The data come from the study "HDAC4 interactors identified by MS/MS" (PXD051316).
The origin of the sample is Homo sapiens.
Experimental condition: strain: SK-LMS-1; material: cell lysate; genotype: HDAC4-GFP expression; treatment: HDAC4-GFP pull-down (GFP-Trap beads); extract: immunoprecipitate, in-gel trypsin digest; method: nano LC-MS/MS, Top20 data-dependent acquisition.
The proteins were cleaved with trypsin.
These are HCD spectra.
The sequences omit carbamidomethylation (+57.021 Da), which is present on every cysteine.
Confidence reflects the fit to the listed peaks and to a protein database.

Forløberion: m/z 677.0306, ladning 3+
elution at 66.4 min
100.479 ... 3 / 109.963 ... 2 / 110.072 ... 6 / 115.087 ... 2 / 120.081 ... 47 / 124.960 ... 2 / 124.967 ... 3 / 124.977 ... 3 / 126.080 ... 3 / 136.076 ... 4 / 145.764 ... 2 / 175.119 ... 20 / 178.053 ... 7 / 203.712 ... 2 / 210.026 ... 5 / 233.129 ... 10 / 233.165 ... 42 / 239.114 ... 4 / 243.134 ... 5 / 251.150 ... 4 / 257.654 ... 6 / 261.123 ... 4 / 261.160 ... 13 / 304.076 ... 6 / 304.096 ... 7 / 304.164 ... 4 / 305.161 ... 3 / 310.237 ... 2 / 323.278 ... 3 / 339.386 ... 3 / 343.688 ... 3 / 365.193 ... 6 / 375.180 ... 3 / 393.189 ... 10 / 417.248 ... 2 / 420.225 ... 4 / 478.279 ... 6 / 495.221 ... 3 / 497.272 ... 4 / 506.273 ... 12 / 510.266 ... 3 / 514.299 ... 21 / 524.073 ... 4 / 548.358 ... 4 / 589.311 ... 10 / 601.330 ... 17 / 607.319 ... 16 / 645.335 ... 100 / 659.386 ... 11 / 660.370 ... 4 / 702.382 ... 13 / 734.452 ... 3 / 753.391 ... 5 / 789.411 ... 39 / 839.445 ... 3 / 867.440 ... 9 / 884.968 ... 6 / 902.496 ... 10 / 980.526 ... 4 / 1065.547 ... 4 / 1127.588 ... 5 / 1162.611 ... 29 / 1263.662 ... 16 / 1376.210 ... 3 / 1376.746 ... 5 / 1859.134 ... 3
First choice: LFPGTHLTPYLSTSPLER - 99%
Modifications: none; Error: +1.0 ppm; Cleavages seen: 13 of 17; Organism: Homo sapiens; Observed mass: 2028.070 Da; Termini: one end was not made by the enzyme
Fragment ions: {"110.072": "imm. H", "120.081": "imm. F", "136.076": "imm. Y", "175.119": "y1", "233.129": "internal PY-CO", "233.165": "a2", "239.114": "internal TH", "243.134": "internal LE", "251.150": "internal HL", "257.654": "y4++", "261.123": "internal PY", "261.160": "b2", "304.164": "y2", "393.189": "internal PGTH", "417.248": "y3", "497.272": "y4-NH3", "506.273": "internal PGTHL", "514.299": "y4", "601.330": "y5", "607.319": "internal PGTHLT", "702.382": "y6", "789.411": "y7", "884.968": "y16++", "902.496": "y8", "1065.547": "y9", "1127.588": "b10", "1162.611": "y10", "1263.662": "y11", "1376.746": "y12"}